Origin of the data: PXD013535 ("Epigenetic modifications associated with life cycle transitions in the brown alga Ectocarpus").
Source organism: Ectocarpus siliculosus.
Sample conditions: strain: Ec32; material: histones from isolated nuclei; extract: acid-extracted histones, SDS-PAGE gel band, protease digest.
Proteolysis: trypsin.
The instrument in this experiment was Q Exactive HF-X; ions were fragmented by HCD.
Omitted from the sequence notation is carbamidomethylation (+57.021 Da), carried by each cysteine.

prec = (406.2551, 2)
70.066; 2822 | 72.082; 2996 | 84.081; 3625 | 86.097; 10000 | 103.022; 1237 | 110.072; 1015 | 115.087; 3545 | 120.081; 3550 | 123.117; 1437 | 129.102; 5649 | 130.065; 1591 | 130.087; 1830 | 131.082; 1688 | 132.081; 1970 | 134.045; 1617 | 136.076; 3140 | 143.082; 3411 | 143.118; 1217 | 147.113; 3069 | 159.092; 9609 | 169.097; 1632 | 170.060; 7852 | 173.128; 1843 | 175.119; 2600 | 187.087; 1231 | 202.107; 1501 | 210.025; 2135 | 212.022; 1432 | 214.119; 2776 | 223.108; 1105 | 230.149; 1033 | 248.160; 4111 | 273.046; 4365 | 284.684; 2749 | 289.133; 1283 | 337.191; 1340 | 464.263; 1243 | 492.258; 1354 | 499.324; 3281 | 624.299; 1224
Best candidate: AAAVPALAK
Reliability: 95%
Modifications: none
Theoretical neutral mass: 810.4963 Da
Error: -0.9 ppm
Cleavages seen: 4 of 8
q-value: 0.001
Protein: Coatomer subunit gamma (CPC7, D7FHC8)
Taxon: Ectocarpus siliculosus
Observed mass: 810.496 Da
Stretches of unproven order: P5-A8
Identified fragments: 86.097 [immonium L/I] | 129.102 [y1-H2O] | 84.081 [immonium K-NH3] | 115.087 [a2] | 143.082 [b2] | 499.324 [y5] | 147.113 [y1] | 72.082 [immonium V] | 70.066 [immonium P] | 214.119 [b3] | 130.087 [y1-NH3]